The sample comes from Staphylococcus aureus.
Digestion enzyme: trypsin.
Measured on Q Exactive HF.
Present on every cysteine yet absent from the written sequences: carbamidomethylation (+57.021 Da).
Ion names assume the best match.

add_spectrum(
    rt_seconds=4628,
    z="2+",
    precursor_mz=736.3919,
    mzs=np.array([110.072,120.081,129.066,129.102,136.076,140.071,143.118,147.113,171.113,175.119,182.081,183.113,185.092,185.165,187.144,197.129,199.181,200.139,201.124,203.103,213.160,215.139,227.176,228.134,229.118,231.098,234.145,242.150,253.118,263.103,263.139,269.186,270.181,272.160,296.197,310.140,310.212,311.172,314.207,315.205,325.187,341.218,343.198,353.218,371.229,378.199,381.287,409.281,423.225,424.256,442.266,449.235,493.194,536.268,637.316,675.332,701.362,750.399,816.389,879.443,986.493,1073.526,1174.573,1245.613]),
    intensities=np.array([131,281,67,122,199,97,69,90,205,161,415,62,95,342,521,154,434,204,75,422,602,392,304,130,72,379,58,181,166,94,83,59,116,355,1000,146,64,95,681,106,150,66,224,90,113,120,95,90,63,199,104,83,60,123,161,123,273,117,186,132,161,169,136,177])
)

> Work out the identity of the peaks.
175.119 is y1 +R; 701.362 is y5; 816.389 is y6 +D; 986.493 is y8 +GI; 1073.526 is y9 +S; 1174.573 is y10 +T; 1245.613 is y11 +A; 227.176 is b2 +LL; 199.181 is a2; 136.076 is immonium Y

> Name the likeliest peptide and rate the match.
LLATSGIDYTYVR
Assignment confidence: high
Runners-up: none found
Looks chimeric with: TEFDVELTSAGSSK [z=2] - 147.113 is y1; 231.098 is b2; 234.145 is y2; 378.199 is y4; 449.235 is y5; 493.194 is b4; 536.268 is y6; 637.316 is y7; 750.399 is y8; 879.443 is y9